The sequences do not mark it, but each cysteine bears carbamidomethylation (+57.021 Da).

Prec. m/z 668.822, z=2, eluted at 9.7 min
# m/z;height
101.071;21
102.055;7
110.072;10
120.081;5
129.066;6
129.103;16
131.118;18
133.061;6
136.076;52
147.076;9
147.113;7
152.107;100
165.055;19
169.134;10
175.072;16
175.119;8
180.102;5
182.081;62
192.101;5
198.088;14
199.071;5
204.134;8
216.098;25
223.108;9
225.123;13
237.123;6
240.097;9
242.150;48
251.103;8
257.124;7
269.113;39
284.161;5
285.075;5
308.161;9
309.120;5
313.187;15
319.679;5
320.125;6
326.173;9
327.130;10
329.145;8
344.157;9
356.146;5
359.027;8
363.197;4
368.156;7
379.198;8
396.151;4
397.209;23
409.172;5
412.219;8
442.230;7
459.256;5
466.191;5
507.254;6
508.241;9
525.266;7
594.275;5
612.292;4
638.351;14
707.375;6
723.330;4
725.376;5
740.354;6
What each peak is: 182.081 = y1 +Y; 269.113 = y2 +S; 356.146 = y3 +S; 242.150 = b2 +IQ; 313.187 = b3 +A; 442.230 = b4 +E; 638.351 = b5 +K(cr); 319.679 = b5^2; 363.197 = b6^2 +S; 251.103 = y2-H2O; 466.191 = y4-H2O; 225.123 = b2-NH3; 707.375 = b6-H2O; 329.145 = internal-QAE; 344.157 = internal-SQQ; 379.198 = internal-AEK(cr)-H2O; 397.209 = internal-AEK(cr); 412.219 = internal-K(cr)SQ; 525.266 = internal-QAEK(cr); 101.071 = imm Q; 102.055 = imm E; 136.076 = imm Y
Candidate peptides:
#1 IQAEK(cr)SQQSSY (near certain, 99%)
Mods: crotonylation on K5
Formula: C57H89N15O22
Monoisotopic mass: 1335.6307 Da
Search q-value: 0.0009
From protein: Translational regulator CsrA (csrA, P69915)
Species: Escherichia coli
Neutral mass: 1335.629 Da
Residues the ladder does not order: I1-Q2

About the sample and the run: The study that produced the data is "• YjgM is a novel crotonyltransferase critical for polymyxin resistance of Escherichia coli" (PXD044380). This sample is of Escherichia coli origin. Recorded for this sample: material: whole-cell protein; genotype: wild type; extract: crotonyl-lysine peptide enrichment. Proteins were digested with trypsin. These are HCD spectra acquired on Q Exactive.